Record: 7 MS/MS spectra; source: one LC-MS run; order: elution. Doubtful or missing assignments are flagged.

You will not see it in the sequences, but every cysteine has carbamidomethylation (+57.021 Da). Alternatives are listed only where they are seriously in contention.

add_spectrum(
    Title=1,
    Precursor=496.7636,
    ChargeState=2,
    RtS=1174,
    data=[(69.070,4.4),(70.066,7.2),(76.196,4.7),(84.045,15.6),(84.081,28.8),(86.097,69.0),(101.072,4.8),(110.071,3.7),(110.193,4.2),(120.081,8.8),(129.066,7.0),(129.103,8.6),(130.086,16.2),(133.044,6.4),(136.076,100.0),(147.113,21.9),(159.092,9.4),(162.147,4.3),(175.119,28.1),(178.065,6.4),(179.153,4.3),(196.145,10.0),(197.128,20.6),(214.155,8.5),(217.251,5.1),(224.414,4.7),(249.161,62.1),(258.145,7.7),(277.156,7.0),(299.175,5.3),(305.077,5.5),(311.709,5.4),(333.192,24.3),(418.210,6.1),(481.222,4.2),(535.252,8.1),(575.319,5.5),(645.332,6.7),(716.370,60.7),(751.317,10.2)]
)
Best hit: YIANLQDR
Probability: 45%
Peak labels: imm. Q-NH3 at 84.045 | imm. L/I at 86.097 | imm. Q at 101.072 | imm. Y at 136.076 | y(1) at 175.119 | a(2) at 249.161 | b(2) at 277.156 | y(3) at 418.210 | b(5) at 575.319 | y(5) at 645.332 | y(6) at 716.370

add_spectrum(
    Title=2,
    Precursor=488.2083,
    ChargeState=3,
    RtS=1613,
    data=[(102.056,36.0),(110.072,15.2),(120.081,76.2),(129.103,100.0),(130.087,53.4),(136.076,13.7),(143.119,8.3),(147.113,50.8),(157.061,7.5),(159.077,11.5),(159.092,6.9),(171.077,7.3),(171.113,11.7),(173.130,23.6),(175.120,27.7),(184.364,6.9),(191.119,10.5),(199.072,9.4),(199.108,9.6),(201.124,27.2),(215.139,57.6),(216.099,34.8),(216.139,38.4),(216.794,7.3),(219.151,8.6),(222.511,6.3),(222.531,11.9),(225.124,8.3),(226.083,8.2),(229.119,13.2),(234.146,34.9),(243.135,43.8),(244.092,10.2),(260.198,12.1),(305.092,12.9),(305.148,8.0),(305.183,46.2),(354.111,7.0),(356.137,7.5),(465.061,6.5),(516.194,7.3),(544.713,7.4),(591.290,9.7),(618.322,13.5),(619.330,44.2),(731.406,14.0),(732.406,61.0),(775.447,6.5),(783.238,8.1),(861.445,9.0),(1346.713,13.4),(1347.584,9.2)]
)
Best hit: no confident match

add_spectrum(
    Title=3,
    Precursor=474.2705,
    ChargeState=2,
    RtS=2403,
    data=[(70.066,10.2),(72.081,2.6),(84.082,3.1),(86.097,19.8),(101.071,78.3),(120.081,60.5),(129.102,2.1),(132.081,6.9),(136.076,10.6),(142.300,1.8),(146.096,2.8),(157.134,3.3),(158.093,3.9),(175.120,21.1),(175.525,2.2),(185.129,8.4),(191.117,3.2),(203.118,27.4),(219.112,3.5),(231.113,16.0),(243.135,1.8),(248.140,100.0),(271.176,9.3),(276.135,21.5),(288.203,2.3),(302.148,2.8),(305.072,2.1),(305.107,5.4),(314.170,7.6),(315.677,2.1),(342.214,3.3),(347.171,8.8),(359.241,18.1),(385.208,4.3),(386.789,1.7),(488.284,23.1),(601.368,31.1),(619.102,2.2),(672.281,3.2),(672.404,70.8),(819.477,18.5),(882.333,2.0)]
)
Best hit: no confident match

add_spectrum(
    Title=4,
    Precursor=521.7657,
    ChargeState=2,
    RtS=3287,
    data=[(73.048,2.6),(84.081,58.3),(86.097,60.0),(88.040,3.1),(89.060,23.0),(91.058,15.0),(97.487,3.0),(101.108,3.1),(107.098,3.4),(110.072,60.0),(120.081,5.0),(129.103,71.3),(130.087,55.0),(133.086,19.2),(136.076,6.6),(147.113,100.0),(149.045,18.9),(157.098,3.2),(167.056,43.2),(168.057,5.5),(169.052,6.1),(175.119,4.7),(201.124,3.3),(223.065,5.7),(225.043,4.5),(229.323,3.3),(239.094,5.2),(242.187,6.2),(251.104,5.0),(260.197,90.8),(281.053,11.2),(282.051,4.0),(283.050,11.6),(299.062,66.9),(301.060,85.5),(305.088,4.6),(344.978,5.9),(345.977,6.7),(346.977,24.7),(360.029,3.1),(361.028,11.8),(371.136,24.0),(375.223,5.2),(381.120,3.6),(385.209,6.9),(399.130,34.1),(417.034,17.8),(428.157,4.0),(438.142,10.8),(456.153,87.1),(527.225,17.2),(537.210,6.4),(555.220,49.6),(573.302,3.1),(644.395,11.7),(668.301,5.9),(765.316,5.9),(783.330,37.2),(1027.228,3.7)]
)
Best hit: KEHEGSDLK
Probability: 30%
Peak labels: imm. K-NH3 at 84.081 | imm. L/I at 86.097 | imm. D at 88.040 | a(1) at 101.108 | imm. H at 110.072 | y(1)-H2O at 129.103 | y(1)-NH3 at 130.087 | y(1) at 147.113 | y(2)-H2O at 242.187 | y(2) at 260.197 | y(3) at 375.223 | b(6) at 668.301 | b(7)-H2O at 765.316 | b(7) at 783.330

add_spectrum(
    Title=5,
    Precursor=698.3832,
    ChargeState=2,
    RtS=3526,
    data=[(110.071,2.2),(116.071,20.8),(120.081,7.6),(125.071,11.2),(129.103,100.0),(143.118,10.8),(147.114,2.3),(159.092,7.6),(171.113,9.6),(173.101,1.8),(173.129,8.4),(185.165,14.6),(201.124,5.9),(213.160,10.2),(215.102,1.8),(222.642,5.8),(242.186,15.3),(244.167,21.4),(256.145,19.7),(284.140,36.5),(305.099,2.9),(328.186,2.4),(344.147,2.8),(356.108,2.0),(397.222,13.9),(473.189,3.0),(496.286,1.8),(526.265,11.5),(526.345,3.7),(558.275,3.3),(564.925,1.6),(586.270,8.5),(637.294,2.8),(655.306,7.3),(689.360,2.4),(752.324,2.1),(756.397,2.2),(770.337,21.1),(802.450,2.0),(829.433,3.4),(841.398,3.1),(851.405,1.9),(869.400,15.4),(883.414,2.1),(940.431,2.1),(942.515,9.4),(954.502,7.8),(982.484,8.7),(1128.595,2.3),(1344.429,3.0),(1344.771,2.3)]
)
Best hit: VAPWLEEDVLKP
Probability: 95%
Peak labels: y(1) at 116.071 | a(2) at 143.118 | imm. W at 159.092 | b(2) at 171.113 | y(2) at 244.167 | y(7) at 829.433 | y(8) at 942.515 | y(9) at 1128.595

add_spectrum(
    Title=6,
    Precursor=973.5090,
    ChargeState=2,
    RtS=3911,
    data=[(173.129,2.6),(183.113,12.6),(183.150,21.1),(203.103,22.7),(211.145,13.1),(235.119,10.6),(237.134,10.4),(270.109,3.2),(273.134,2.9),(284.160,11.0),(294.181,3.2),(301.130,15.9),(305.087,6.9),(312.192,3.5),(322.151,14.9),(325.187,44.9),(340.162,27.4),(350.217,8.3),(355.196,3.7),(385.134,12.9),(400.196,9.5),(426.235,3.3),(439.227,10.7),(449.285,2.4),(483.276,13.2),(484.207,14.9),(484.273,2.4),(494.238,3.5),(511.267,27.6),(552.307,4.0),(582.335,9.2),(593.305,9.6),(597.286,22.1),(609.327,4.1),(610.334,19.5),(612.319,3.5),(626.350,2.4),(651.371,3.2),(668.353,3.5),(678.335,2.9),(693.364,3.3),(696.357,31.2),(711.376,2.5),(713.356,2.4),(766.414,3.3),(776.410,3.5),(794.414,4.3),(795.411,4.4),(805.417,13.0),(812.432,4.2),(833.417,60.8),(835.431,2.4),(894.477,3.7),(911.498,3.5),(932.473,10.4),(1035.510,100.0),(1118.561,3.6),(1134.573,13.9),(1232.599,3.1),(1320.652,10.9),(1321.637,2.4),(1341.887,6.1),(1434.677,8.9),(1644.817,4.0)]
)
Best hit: not identified

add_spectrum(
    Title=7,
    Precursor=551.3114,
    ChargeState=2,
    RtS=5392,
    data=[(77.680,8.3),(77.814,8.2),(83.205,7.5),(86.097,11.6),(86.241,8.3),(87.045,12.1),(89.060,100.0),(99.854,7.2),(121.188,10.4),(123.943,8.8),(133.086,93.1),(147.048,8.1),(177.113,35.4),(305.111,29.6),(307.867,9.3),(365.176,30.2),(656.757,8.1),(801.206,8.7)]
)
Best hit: no reliable match

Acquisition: The origin of the sample is Sordaria macrospora. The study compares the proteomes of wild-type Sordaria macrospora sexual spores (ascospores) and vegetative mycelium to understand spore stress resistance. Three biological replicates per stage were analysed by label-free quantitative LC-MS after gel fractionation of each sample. Sample details: genotype: wild type; medium: SWG medium. The protease used was trypsin. Instrument: Q Exactive HF (fragmentation by HCD).